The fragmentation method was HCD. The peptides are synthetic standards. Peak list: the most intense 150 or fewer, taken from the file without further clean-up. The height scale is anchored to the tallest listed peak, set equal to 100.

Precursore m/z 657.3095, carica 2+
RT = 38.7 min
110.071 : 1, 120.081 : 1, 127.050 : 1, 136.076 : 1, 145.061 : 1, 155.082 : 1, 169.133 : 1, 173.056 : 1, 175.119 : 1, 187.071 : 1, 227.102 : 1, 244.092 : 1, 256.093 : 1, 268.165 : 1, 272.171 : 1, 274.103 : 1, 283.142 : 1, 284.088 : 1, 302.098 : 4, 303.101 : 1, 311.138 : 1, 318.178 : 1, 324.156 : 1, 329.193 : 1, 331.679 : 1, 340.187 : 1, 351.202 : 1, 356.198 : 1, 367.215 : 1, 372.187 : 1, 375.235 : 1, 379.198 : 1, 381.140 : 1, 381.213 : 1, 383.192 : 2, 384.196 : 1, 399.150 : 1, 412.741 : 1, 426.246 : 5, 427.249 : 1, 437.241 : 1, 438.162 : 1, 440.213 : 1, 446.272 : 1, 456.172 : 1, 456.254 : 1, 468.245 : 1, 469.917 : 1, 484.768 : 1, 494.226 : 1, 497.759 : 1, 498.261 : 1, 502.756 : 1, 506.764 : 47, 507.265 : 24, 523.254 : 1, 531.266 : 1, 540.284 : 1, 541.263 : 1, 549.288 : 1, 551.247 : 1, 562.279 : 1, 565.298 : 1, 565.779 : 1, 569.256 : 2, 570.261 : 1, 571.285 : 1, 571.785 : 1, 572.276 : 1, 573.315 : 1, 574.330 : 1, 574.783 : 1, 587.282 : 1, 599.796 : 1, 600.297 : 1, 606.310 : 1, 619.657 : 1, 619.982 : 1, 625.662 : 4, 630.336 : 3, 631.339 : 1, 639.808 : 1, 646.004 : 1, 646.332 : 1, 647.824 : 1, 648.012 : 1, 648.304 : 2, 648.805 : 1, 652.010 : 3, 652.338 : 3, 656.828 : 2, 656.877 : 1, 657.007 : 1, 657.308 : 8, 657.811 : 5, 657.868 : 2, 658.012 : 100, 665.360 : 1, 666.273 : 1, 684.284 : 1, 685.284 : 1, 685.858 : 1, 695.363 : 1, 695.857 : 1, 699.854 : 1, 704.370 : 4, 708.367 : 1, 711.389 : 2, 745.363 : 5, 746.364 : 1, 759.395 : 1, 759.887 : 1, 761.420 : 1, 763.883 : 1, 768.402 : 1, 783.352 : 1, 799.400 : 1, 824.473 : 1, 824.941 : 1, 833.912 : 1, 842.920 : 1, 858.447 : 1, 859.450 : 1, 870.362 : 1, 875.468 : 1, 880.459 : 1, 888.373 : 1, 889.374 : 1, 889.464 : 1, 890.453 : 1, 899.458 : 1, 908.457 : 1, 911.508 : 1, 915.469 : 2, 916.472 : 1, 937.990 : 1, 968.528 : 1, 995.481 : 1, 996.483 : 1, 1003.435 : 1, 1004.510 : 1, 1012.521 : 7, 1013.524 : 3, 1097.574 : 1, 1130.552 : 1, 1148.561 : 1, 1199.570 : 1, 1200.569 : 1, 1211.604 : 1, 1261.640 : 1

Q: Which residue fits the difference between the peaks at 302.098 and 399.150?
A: The separation is 97.052, consistent with proline (P) at residue mass 97.053.

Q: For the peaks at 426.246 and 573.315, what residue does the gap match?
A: The difference is 147.069, which corresponds to phenylalanine (F), residue mass 147.068.

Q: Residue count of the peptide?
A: Its length is 13 residues.

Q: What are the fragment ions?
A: 175.119: y1 +R; 272.171: y2 +P; 329.193: y3 +G; 426.246: y4 +P; 573.315: y5 +F; 630.336: y6 +G; 745.363: y7 +D; 858.447: y8 +L; 915.469: y9 +G; 1012.521: y10 +P; 506.764: y10++; 571.285: y11++ +E; 599.796: y12++ +G; 173.056: b2 +DG; 302.098: b3 +E; 399.150: b4 +P; 456.172: b5 +G; 569.256: b6 +L; 684.284: b7 +D; 888.373: b9 +GF; 497.759: y10-H2O++; 562.279: y11-H2O++; 284.088: b3-H2O; 381.140: b4-H2O; 438.162: b5-H2O; 551.247: b6-H2O; 666.273: b7-H2O; 870.362: b9-H2O; 145.061: a2; 274.103: a3; 541.263: a6; 648.304: precursor-H2O++; 657.308: precursor++; 155.082: int(PG); 187.071: int(GE); 227.102: int(EP); 268.165: int(PGL); 383.192: int(PGLD); 440.213: int(PGLDG); 587.282: int(PGLDGF); 120.081: immonium F; 303.101: b3 isotope; 384.196: int(PGLD) isotope; 427.249: y4 isotope; 498.261: y10-H2O++ isotope; 507.265: y10++ isotope; 570.261: b6 isotope; 571.785: y11++ isotope; 600.297: y12++ isotope; 631.339: y6 isotope; 648.805: precursor-H2O++ isotope; 657.811: precursor++ isotope; 685.284: b7 isotope; 746.364: y7 isotope; 859.450: y8 isotope; 889.374: b9 isotope; 916.472: y9 isotope; 1013.524: y10 isotope

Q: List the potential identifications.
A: DGEPGLDGFPGPR
Certainty: confident

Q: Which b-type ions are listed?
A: b2, b3, b4, b5, b6, b7 and b9.

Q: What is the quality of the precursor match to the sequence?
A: m/z (calc) = 657.3097; error = -0.3 ppm.